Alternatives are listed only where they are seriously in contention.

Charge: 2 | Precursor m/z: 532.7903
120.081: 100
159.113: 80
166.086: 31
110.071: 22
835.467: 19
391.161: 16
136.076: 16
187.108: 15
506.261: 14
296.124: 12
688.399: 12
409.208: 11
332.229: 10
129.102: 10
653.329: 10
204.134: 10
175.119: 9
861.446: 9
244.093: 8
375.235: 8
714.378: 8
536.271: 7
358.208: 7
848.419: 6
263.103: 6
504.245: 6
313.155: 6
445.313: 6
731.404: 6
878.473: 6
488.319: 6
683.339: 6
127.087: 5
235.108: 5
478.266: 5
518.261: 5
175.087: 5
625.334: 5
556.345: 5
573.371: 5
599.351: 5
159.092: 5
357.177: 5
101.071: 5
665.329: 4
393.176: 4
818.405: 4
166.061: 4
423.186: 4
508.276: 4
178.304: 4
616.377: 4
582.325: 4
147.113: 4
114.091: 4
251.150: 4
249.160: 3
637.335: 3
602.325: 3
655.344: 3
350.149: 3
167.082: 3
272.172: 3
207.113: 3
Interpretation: SVFDQLK[Carbamyl]GK - very likely, 90%
PTMs: carbamylation on K7
Mass error: -0.2 ppm
Explained intensity: 52%
Observed mass: 1063.566 Da
Residues whose order the peaks leave open: S1-V2
Peak labels: 101.071: Q immonium, 120.081: F immonium, 129.102: y1-18, 147.113: y1, 159.113: a2, 187.108: b2, 204.134: y2, 235.108: int. FD-28, 244.093: int. DQ, 263.103: int. FD, 357.177: int. DQL, 358.208: y3-17, 375.235: y3, 391.161: int. FDQ, 488.319: y4, 504.245: int. FDQL, 599.351: y5-17, 616.377: y5, 714.378: y6-17, 731.404: y6, 861.446: b7, 878.473: y7

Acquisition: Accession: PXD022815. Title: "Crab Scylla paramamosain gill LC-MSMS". Sampled organism(s): Scylla paramamosain. The proteins were cleaved with trypsin. Instrument: Orbitrap Fusion Lumos, HCD.